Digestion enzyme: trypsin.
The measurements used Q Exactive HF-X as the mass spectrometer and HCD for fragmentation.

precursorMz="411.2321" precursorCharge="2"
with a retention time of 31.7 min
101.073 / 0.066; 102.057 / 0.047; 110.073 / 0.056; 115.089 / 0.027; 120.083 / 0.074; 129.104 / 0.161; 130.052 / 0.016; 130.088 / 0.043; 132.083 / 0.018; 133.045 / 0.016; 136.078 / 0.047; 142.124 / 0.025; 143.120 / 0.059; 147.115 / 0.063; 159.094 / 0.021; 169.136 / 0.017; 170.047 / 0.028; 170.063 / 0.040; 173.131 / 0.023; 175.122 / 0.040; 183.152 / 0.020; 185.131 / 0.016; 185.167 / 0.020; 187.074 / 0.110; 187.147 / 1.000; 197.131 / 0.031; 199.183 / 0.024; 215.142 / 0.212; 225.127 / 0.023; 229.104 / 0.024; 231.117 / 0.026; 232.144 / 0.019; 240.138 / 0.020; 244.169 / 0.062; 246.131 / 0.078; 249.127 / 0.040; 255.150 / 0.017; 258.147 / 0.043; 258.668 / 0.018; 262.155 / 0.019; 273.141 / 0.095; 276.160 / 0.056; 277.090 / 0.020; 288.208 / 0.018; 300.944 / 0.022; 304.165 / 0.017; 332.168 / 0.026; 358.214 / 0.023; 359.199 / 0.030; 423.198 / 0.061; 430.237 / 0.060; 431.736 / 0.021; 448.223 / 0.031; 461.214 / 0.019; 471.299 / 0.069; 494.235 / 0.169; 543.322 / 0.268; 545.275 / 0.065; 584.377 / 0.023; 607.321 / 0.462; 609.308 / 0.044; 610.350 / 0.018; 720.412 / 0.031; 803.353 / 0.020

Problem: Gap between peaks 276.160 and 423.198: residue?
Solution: The observed gap, 147.038, agrees with the residue mass of methionine (M) with oxidation, 147.035.

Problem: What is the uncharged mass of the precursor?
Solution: Result 820.450 Da; calc: (m/z − 1.00728) × 2.

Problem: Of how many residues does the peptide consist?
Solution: Residue count: 7.

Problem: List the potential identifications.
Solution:
1) TLLAM[+15.9949]EK (secure)

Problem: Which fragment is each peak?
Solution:
102.057 imm E
129.104 y1-18
130.088 y1-17
147.115 y1
185.131 internal LA
187.147 a2
197.131 b2-18
215.142 b2
258.147 y2-18
276.160 y2
277.090 internal M[+15.9949]E
304.165 y5^2
332.168 internal LAM[+15.9949]
359.199 y3-64
423.198 y3
430.237 y4-64
461.214 internal LAM[+15.9949]E
494.235 y4
543.322 y5-64
607.321 y5
720.412 y6